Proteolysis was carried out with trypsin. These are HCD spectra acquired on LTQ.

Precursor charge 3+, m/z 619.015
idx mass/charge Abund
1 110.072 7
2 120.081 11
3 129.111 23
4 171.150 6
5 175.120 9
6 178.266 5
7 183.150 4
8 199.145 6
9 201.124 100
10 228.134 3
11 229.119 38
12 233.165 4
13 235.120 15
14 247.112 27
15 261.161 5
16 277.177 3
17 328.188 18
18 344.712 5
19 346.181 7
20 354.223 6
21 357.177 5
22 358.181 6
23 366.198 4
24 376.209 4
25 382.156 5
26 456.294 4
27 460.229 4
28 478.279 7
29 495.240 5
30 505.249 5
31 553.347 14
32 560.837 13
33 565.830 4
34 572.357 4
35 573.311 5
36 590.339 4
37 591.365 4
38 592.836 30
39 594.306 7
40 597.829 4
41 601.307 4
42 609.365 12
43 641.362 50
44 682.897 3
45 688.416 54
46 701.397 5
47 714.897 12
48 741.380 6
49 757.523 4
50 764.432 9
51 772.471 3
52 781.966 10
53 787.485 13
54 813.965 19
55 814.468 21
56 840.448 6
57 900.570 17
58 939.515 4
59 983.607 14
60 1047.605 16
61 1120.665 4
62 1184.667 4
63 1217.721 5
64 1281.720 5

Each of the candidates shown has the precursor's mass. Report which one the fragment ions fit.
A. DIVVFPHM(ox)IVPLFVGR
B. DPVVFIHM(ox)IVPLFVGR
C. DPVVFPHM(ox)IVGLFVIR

(A)

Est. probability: 99%
Ion assignments:
Imm-H 110.072
Imm-F 120.081
int(VV-CO) 171.150
y1+ 175.120
int(VV) 199.145
a2+ 201.124
b2+ 229.119
int(LF-CO) 233.165
int(PH) 235.120
int(LF) 261.161
b3+ 328.188
y6++ 344.712
int(PHM(ox)) 382.156
y4+ 478.279
int(PHM(ox)I) 495.240
y10-CH4SO++ 560.837
y5+ 591.365
y10++ 592.836
int(PHM(ox)IV) 594.306
y11-CH4SO++ 609.365
y11++ 641.362
y12-CH4SO++ 682.897
y6+ 688.416
y12++ 714.897
y13++ 764.432
y14-CH4SO++ 781.966
y7+ 787.485
y14++ 813.965
y14++ M+1 814.468
y8+ 900.570
y9-CH4SO+ 983.607
y9+ 1047.605
y10-CH4SO+ 1120.665
y10+ 1184.667
y11-CH4SO+ 1217.721
y11+ 1281.720